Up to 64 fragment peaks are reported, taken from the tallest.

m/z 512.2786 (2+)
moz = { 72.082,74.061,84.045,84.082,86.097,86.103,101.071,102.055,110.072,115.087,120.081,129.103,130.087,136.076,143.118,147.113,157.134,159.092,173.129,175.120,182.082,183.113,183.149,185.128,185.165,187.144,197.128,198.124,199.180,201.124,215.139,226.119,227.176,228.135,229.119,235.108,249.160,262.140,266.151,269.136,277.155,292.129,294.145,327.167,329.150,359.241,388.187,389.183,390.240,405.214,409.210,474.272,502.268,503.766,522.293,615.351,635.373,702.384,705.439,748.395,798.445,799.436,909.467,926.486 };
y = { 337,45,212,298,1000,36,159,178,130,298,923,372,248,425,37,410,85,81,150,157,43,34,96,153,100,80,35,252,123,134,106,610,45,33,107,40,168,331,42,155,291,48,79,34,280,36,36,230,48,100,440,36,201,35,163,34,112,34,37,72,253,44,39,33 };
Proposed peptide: PQYLIFDK
Reliability: 99%
Elemental formula: C50H74N10O13
Precursor mass error: -1.0 ppm
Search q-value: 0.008
Protein: GB1/RHD3-type G domain-containing protein (SEY1, A0A8S8ZF01)
Protein positions: 479-486
Taxon: Sordaria macrospora
Peak annotations:
- 147.113: y1
- 262.140: y2
- 409.210: y3
- 522.293: y4
- 635.373: y5
- 798.445: y6
- 226.119: b2
- 389.183: b3
- 502.268: b4
- 615.351: b5
- 129.103: y1-H2O
- 130.087: y1-NH3
- 909.467: y7-NH3
- 198.124: a2
- 474.272: a4
- 503.766: precursor-NH3²⁺
- 199.180: int. LI-CO
- 227.176: int. LI
- 249.160: int. YL-CO
- 277.155: int. YL
- 292.129: int. QY
- 390.240: int. YLI
- 405.214: int. QYL
- 84.045: Q-NH3 immonium
- 84.082: K-NH3 immonium
- 86.097: L/I immonium
- 101.071: Q immonium
- 120.081: F immonium
- 136.076: Y immonium

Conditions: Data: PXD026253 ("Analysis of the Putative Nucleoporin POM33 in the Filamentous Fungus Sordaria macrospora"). The sample derives from Sordaria macrospora. Experimental condition: material: mycelium; medium: biomalt maize medium (BMM), liquid; time: 3 days growth; extract: anti-TagRFP-T pulldown, in-gel tryptic digest. Enzyme used for proteolysis: trypsin. MS used: Q Exactive HF. The software merged each recognised isotope cluster into one peak at charge 1.